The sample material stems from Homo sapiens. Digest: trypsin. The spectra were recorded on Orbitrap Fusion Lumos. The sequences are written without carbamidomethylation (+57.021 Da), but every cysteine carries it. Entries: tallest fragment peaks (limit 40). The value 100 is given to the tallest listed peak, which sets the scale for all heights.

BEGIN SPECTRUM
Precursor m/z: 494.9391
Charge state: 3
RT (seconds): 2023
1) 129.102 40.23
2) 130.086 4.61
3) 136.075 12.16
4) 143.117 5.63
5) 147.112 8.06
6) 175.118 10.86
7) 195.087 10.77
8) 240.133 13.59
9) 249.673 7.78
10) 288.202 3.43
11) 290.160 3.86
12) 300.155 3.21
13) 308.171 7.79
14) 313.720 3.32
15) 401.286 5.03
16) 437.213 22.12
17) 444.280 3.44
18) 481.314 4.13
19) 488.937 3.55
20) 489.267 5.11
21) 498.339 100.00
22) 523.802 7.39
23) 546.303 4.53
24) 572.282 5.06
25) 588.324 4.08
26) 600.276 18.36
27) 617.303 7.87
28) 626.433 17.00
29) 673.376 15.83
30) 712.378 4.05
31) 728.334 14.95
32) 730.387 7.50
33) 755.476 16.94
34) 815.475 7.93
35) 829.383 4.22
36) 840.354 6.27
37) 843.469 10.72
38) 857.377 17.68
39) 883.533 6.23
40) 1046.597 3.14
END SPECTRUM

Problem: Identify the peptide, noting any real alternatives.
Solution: HGIEYQEKPLLR
Confidence in the match: firm

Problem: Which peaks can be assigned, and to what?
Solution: {"136.08": "Imm-Y", "175.12": "y1+", "195.09": "b2+", "249.67": "y4++", "288.20": "y2+", "290.16": "b3-H2O+", "300.16": "int(GIE)", "308.17": "b3+", "313.72": "y5++", "401.29": "y3+", "437.21": "b4+", "481.31": "y4-NH3+", "488.94": "p-H2O+++", "489.27": "p-NH3+++", "498.34": "y4+", "523.80": "y8++", "572.28": "a5+", "588.32": "y9++", "600.28": "b5+", "626.43": "y5+", "673.38": "y11++", "728.33": "b6+", "755.48": "y6+", "829.38": "a7+", "840.35": "b7-NH3+", "857.38": "b7+", "883.53": "y7+", "1046.60": "y8+"}
Likely interfering peptide: FIREPSLK, 2+, precursor 495.29. Ions: y1+ 147.11, y4+ 444.28, b4+ 546.30, b6+ 730.39, b7+ 843.47